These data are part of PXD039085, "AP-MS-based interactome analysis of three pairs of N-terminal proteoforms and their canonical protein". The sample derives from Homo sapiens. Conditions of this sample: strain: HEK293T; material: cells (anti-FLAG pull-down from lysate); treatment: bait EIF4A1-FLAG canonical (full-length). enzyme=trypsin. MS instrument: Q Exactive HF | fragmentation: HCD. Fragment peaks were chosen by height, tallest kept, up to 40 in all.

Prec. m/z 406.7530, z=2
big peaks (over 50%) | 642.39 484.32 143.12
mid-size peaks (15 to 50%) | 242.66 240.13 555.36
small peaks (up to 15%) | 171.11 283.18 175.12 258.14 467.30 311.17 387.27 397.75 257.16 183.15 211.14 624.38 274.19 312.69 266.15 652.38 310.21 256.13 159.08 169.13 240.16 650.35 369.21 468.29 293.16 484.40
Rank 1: GLSAVPLR
Est. probability: 0.80
Lower-ranked matches: GLSAPVLR (confidence 0.15)
The peaks leave doubt about the order of one residue pair.
Fragment assignments (best match): 175.12 y1; 484.32 y4; 242.66 y4 2+; 555.36 y5; 642.39 y6; 171.11 b2; 258.14 b3; 467.30 y4-NH3; 624.38 y6-H2O; 312.69 y6-H2O 2+; 240.13 b3-H2O; 311.17 b4-H2O; 143.12 a2; 397.75 p-H2O 2+; 159.08 int SA; 183.15 int PL-CO; 211.14 int PL; 310.21 int VPL